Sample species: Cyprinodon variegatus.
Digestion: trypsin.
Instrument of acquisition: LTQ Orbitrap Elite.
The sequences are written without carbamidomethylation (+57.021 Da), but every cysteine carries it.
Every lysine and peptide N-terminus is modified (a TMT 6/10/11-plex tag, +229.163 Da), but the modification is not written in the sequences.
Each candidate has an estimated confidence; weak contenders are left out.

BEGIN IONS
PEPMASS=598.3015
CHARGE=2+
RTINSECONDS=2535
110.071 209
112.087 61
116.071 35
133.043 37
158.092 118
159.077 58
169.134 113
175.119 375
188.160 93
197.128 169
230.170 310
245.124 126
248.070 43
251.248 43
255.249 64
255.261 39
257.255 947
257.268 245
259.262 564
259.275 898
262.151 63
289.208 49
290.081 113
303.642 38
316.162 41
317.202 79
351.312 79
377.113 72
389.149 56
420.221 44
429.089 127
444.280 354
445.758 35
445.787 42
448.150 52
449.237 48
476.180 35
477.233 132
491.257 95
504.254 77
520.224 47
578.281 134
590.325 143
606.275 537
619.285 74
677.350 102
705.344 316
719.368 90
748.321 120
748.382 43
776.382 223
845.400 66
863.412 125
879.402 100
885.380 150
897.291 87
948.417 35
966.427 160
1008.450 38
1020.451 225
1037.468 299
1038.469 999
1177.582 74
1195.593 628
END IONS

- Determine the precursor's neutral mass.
  Subtract 1.00728 from the m/z and multiply the result by 2: 1194.588 Da.

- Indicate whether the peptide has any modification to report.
  Modifications to report: none.

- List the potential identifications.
  SCEVASASR, probability 0.99

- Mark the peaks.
  175.119	y1 +R
262.151	y2 +S
420.221	y4 +SA
491.257	y5 +A
590.325	y6 +V
719.368	y7 +E
879.402	y8 +C
317.202	b1 +S
477.233	b2 +C
606.275	b3 +E
705.344	b4 +V
776.382	b5 +A
863.412	b6 +S
158.092	y1-NH3
245.124	y2-NH3
316.162	y3-NH3
845.400	b6-H2O
289.208	a1
449.237	a2
578.281	a3
677.350	a4
748.382	a5
1195.593	parent
389.149	internal CEV
112.087	imm R-NH3
133.043	imm C(cam)
230.170	tag ion

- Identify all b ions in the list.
  b1, b2, b3, b4, b5 and b6.

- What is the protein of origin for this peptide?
  Zona pellucida sperm-binding protein 4 (A0A3Q2FKU6), residues 146 to 154.

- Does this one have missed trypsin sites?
  Missed sites: 0.